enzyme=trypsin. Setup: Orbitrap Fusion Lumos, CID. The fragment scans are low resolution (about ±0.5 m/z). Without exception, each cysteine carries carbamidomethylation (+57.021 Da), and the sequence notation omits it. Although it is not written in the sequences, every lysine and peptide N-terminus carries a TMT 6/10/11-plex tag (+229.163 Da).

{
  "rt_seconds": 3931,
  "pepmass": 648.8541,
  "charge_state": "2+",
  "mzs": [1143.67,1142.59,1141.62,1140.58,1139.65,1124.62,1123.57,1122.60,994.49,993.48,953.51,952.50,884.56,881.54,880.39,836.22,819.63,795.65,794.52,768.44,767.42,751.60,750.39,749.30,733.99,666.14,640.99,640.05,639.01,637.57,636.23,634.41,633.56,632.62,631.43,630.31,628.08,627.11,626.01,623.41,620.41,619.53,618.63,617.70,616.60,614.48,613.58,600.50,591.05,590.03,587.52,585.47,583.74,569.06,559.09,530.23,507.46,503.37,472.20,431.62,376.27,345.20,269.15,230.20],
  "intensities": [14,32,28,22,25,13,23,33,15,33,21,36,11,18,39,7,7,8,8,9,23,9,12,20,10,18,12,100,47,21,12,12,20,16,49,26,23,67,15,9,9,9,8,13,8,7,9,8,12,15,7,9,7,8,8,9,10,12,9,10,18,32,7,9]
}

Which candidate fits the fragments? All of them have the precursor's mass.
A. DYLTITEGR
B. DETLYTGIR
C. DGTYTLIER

C
Matched b and y ions by option: 3 for A, 3 for B and 11 for C.

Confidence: very high, 99%
Peak annotations: b1 = 345.20 | b3 = 503.37 | y4 = 530.23 | y5 = 631.43 | y5 13C = 632.62 | p-H2O^2+ = 640.05 | b5-H2O = 749.30 | b5-H2O 13C = 750.39 | b5 = 767.42 | b5 13C = 768.44 | y6 = 794.52 | b6 = 880.39 | b6 13C = 881.54 | y8 = 952.50 | y8 13C = 953.51 | b7 = 993.48 | b7 13C = 994.49 | b8 = 1122.60 | b8 13C = 1123.57